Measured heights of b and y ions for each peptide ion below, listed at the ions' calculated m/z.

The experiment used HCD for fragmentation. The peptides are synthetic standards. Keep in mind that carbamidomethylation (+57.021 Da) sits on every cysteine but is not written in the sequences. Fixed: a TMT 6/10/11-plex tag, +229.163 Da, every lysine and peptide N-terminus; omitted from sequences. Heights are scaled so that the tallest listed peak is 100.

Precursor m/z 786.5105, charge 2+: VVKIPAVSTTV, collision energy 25
219.134=10 = y(2)
320.182=4 = y(3)
329.239=22 = b(1)
428.307=8 = b(2)
533.873=28 = b(6) 2+
583.407=96 = b(7) 2+
626.923=49 = b(8) 2+
674.372=32 = y(7)
677.447=87 = b(9) 2+
727.971=100 = b(10) 2+
898.649=32 = b(4)
1066.739=4 = b(6)
1144.714=9 = y(9)
1165.807=8 = b(7)

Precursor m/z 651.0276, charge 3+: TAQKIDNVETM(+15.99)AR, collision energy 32
175.119=25 = y(1)
558.345=100 = b(6) 2+
615.366=25 = b(7) 2+
729.422=25 = b(9) 2+

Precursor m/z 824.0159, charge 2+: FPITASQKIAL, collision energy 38
377.239=100 = b(1)
474.291=7 = b(2)
587.375=8 = b(3)
635.900=1 = y(10) 2+
666.408=23 = b(8) 2+
673.481=9 = y(4)
688.423=7 = b(4)
722.950=13 = b(9) 2+
758.469=9 = b(10) 2+
759.460=5 = b(5)
801.540=5 = y(5)
846.492=3 = b(6)
888.572=8 = y(6)
959.609=7 = y(7)
974.551=3 = b(7)
1060.656=9 = y(8)
1173.740=3 = y(9)
1270.793=28 = y(10)

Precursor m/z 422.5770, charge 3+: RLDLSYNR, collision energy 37
175.119=30 = y(1)
193.639=17 = b(1) 2+
250.181=1 = b(2) 2+
289.162=12 = y(2)
307.695=100 = b(3) 2+
364.237=6 = b(4) 2+
386.271=4 = b(1)
407.753=20 = b(5) 2+
452.225=22 = y(3)
489.285=6 = b(6) 2+
499.355=1 = b(2)
539.257=45 = y(4)
546.306=9 = b(7) 2+
614.382=4 = b(3)
652.341=36 = y(5)
727.466=2 = b(4)
767.368=6 = y(6)
814.498=3 = b(5)
880.452=5 = y(7)
977.562=1 = b(6)

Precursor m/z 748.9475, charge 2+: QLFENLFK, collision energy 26
358.229=100 = b(1)
376.276=67 = y(1)
471.313=67 = b(2)
523.344=50 = y(2)
618.381=50 = b(3)
636.428=33 = y(3)
747.424=50 = b(4)
750.471=50 = y(4)
861.467=33 = b(5)
879.514=50 = y(5)
974.551=33 = b(6)
1026.582=67 = y(6)
1121.619=50 = b(7)
1139.666=67 = y(7)

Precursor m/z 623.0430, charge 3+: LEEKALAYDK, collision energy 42
343.254=14 = b(1)
376.276=100 = y(1)
472.297=13 = b(2)
479.802=10 = b(4) 2+
491.303=8 = y(2)
515.321=18 = b(5) 2+
571.863=15 = b(6) 2+
601.339=8 = b(3)
607.381=10 = b(7) 2+
633.895=4 = y(7) 2+
654.366=13 = y(3)
698.416=3 = y(8) 2+
725.403=12 = y(4)
746.427=8 = b(9) 2+
762.937=4 = y(9) 2+
838.487=6 = y(5)
909.524=5 = y(6)
958.597=3 = b(4)
1029.635=2 = b(5)

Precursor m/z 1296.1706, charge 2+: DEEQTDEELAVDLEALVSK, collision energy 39
345.197=45 = b(1)
376.276=52 = y(1)
463.308=100 = y(2)
474.240=36 = b(2)
562.376=49 = y(3)
603.282=53 = b(3)
675.460=27 = y(4)
731.341=37 = b(4)
746.497=29 = y(5)
832.389=15 = b(5)
875.540=12 = y(6)
947.416=58 = b(6)
988.624=26 = y(7)
1076.458=22 = b(7)
1103.651=18 = y(8)
1202.719=10 = y(9)
1205.501=39 = b(8)
1273.756=8 = y(10)
1318.585=18 = b(9)
1386.841=4 = y(11)
1389.622=16 = b(10)
1488.690=6 = b(11)
1515.883=2 = y(12)
1603.717=8 = b(12)
1644.926=2 = y(13)
1845.844=1 = b(14)

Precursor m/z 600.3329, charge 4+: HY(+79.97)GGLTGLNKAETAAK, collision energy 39
184.118=1 = b(1) 2+
224.160=1 = y(2) 2+
305.633=15 = b(2) 2+
334.144=50 = b(3) 2+
362.654=100 = b(4) 2+
367.229=30 = b(1)
376.276=50 = y(1)
419.197=18 = b(5) 2+
447.313=57 = y(2)
469.720=12 = b(6) 2+
498.231=33 = b(7) 2+
518.350=34 = y(3)
527.285=3 = b(10) 3+
550.964=2 = b(11) 3+
554.773=2 = b(8) 2+
588.871=18 = y(7) 2+
610.259=7 = b(2)
611.795=2 = b(9) 2+
619.398=40 = y(4)
645.893=43 = y(8) 2+
667.280=7 = b(3)
702.435=10 = y(9) 2+
724.302=57 = b(4)
730.945=34 = y(10) 2+
748.440=15 = y(5)
781.469=19 = y(11) 2+
819.477=12 = y(6)
837.386=17 = b(5)
890.463=2 = b(12) 2+
995.455=3 = b(7)